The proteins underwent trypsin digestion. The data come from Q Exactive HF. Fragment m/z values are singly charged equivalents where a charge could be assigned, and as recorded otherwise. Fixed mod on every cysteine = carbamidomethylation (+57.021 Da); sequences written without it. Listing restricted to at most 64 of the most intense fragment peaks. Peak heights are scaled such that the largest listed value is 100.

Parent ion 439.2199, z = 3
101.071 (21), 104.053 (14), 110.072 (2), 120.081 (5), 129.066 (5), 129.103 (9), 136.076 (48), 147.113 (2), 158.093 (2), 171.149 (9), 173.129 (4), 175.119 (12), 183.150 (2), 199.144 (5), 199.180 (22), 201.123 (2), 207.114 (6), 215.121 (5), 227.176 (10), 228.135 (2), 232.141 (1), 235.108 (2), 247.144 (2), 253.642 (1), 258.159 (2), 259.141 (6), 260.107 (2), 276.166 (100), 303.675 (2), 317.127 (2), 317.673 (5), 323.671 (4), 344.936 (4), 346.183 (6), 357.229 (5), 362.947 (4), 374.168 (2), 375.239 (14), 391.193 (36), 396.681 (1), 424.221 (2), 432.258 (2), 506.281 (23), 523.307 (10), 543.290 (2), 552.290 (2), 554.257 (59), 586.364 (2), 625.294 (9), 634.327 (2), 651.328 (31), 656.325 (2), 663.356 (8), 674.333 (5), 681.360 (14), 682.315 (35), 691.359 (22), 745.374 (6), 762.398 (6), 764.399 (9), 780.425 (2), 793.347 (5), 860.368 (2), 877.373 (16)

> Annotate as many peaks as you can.
175.119 y1+ +R
391.193 y3+ +DT
554.257 y4+ +Y
625.294 y5+ +A
682.315 y6+ +G
375.239 b3+ +KFV
506.281 b4+ +M
253.642 b4++
317.673 b5++ +Q
691.359 b6+ +G
346.183 b6++
762.398 b7+ +A
158.093 y1-NH3+
374.168 y3-NH3+
793.347 y7-NH3+
396.681 y7-H2O++
258.159 b2-H2O+
259.141 b2-NH3+
357.229 b3-H2O+
674.333 b6-NH3+
745.374 b7-NH3+
129.066 GA internal
207.114 AY-CO internal
235.108 AY internal
247.144 FV internal
260.107 MQ internal
317.127 MQG internal
101.071 imm(Q)
104.053 imm(M)
120.081 imm(F)
136.076 imm(Y)

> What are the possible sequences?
{"KFVMQGAYDTR": "99%"}